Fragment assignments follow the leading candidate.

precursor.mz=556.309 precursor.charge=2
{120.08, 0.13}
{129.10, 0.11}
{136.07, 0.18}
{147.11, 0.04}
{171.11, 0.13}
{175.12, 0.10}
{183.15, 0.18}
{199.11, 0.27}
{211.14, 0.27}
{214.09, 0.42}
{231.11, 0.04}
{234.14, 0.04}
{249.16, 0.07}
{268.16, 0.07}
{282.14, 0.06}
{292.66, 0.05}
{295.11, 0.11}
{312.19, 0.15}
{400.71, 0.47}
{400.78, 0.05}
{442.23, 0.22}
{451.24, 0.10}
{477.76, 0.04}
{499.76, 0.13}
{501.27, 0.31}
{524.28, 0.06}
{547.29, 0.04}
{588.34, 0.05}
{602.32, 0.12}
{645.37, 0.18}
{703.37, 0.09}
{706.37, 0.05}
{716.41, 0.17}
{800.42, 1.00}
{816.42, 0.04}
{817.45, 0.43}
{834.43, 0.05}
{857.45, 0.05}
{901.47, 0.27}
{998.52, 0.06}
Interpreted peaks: 175.12 is y1+ | 501.27 is y5+ | 602.32 is y6+ | 703.37 is y7+ | 800.42 is y8+ | 400.71 is y8++ | 901.47 is y9+ | 451.24 is y9++ | 998.52 is y10+ | 499.76 is y10++ | 211.14 is b2+ | 312.19 is b3+ | 292.66 is y6-H2O++ | 442.23 is y9-H2O++ | 183.15 is a2+ | 171.11 is internal PT-CO | 199.11 is internal PT
Peptide candidates:
- LPTPTTPATGR: 99%
Molecular formula: C48H82N14O16
Share of listed intensity explained: 61%
Cleavages seen: 7 of 10
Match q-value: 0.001
Order not shown by the fragments: P7-G10

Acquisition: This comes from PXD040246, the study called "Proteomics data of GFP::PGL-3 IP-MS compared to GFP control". The sample material stems from Caenorhabditis elegans. The digest was prepared with trypsin. Spectra from Orbitrap Exploris 480, fragmentation method HCD.